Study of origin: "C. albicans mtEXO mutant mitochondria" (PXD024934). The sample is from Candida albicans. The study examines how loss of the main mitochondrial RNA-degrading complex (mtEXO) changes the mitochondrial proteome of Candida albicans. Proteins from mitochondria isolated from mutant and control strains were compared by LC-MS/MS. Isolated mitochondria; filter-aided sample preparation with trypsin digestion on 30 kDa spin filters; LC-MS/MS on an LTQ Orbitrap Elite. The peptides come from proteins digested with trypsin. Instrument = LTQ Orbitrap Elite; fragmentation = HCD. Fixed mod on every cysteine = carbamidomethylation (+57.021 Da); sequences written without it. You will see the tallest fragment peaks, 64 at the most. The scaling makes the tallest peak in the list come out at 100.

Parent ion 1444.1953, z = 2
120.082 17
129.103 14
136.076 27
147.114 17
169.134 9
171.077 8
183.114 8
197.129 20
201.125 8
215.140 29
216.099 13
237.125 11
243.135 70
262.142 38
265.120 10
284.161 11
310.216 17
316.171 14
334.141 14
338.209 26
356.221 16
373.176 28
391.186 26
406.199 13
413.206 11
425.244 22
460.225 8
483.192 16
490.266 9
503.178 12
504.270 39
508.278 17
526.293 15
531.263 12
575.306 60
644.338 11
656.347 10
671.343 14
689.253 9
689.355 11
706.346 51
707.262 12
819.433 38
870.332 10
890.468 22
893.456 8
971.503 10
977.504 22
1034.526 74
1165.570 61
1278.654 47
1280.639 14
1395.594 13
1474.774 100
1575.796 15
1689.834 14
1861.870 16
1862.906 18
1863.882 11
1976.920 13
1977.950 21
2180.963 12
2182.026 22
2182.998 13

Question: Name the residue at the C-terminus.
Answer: Lysine [K].

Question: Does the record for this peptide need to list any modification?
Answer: None to report.

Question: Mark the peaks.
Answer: 147.11 = y1 +K | 262.14 = y2 +D | 391.19 = y3 +E | 504.27 = y4 +L | 575.31 = y5 +A | 706.35 = y6 +M | 819.43 = y7 +L | 890.47 = y8 +A | 977.50 = y9 +S | 1034.53 = y10 +G | 1165.57 = y11 +M | 1278.65 = y12 +I | 689.36 = y13++ +V | 1474.77 = y14 +P | 1976.92 = y19 | 243.14 = b2 +EL | 356.22 = b3 +L | 2182.03 = b21 | 129.10 = y1-H2O | 373.18 = y3-H2O | 338.21 = b3-H2O | 425.24 = b4-H2O | 526.29 = b5-H2O | 893.46 = b8-H2O | 215.14 = a2 | 169.13 = internal-PV-CO | 183.11 = internal-LS-H2O | 197.13 = internal-PV | 201.13 = internal-LS | 216.10 = internal-NT | 237.13 = internal-TY-CO | 265.12 = internal-TY | 310.22 = internal-PVI | 316.17 = internal-ALM | 483.19 = internal-YGFD | 120.08 = imm(F) | 136.08 = imm(Y)

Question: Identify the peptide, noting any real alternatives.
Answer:
1) ELLSTYGFDGDNTPVIMGSALMALEDK (0.99)

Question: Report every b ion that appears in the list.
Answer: b2, b3 and b21.

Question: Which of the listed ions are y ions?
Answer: y1, y2, y3, y4, y5, y6, y7, y8, y9, y10, y11, y12, y13, y14 and y19.

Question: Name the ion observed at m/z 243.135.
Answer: The ion b2 accounts for m/z 243.135: the first 2 residues (EL), charge 1+.

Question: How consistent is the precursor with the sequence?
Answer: Against the calculated m/z of 1444.1906, the error is +3.2 ppm.